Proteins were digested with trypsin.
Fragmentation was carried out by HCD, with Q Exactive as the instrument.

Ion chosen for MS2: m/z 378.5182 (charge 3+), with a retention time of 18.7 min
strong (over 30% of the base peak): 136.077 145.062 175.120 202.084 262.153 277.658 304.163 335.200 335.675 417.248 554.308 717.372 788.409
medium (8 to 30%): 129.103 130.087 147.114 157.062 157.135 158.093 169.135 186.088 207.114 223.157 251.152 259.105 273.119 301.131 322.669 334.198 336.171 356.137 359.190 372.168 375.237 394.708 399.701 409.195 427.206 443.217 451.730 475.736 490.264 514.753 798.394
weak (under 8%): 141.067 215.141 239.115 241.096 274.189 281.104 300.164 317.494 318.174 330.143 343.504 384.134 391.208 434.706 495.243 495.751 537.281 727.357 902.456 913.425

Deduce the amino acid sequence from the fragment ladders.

The neutral mass calculated from the precursor m/z 378.5182 and charge 3+ is 1132.533 Da.

Start at 19.018 (water plus a proton) and follow the y series from the C-terminus:
y1 175.120: +156.102 = R
y2 304.163: +129.043 = E
y3 417.248: +113.085 = L/I
y4 554.308: +137.060 = H
y5 717.372: +163.064 = Y
y6 788.409: +71.037 = A
y7 902.456: +114.047 = N
From: last y ion; to: whole peptide (MH+); difference: 231.08 = maybe A + C(+57.02); order not shown

Combined: [gap 231.08]NAYHLER. These steps give only the mass of each gap. L is written for L/I.

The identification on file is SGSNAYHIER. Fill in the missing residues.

- SGS: calculated 231.086, observed 231.08
Whole peptide: calculated 1132.526 Da, measured 1132.533.

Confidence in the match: near certain
Annotation: {"y_1": 175.12, "y_2": 304.16, "y_3": 417.25, "y_4": 554.31, "y_4++": 277.66, "y_5": 717.37, "y_5++": 359.19, "y_6": 788.41, "y_6++": 394.71, "y_7": 902.46, "y_7++": 451.73, "y_8++": 495.24, "b_2": 145.06, "y_1-NH3": 158.09, "y_4-NH3": 537.28, "y_7-NH3++": 443.22, "y_9-H2O++": 514.75, "int(NA)": 186.09, "int(SN)": 202.08, "int(HI-CO)": 223.16, "int(GSN-H2O)": 241.10, "int(HI)": 251.15, "int(GSN)": 259.11, "int(SNA)": 273.12, "int(YH)": 301.13, "int(GSNA)": 330.14, "int(AYH)": 372.17, "immonium Y": 136.08}